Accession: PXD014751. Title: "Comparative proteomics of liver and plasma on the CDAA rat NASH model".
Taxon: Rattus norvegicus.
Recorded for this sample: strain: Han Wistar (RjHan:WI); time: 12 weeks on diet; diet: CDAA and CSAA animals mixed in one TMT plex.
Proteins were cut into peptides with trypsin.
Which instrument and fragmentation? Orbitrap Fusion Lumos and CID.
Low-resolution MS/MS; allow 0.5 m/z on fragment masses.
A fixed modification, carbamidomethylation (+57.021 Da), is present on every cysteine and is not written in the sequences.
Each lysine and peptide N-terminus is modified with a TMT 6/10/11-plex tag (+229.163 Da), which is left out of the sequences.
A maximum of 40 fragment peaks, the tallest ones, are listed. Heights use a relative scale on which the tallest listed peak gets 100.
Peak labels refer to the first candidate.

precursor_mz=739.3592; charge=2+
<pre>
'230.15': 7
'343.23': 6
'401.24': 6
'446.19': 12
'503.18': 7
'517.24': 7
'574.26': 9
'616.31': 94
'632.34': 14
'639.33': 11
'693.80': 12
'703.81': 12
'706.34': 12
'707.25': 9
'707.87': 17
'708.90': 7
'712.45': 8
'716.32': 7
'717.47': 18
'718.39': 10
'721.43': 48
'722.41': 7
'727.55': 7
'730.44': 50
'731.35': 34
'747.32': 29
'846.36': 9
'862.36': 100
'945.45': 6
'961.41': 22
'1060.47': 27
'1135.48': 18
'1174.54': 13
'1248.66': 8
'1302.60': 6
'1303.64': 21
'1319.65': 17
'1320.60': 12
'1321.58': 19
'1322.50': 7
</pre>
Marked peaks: [(517.24, "y(4)"), (616.31, "y(5) +V"), (731.35, "y(6) +D"), (846.36, "y(7) +D"), (1135.48, "y(9) +CE"), (343.23, "b(1) +L"), (503.18, "b(2) +C"), (632.34, "b(3) +E"), (747.32, "b(4) +D"), (862.36, "b(5) +D"), (961.41, "b(6) +V"), (1060.47, "b(7) +V"), (1174.54, "b(8) +N"), (1303.64, "b(9) +E"), (401.24, "y(3)-NH3"), (730.44, "parent-H2O^2+")]
Candidate: LCEDDVVNER
Posterior probability: 0.99
Mods: only the fixed ones
Calculated monoisotopic mass: 1476.7081 Da
Precursor mass error: -2.9 ppm
Bonds covered: 9 of 9
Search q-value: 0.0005
Organism: Rattus norvegicus
Precursor neutral mass: 1476.704 Da
Stretches of unproven order: none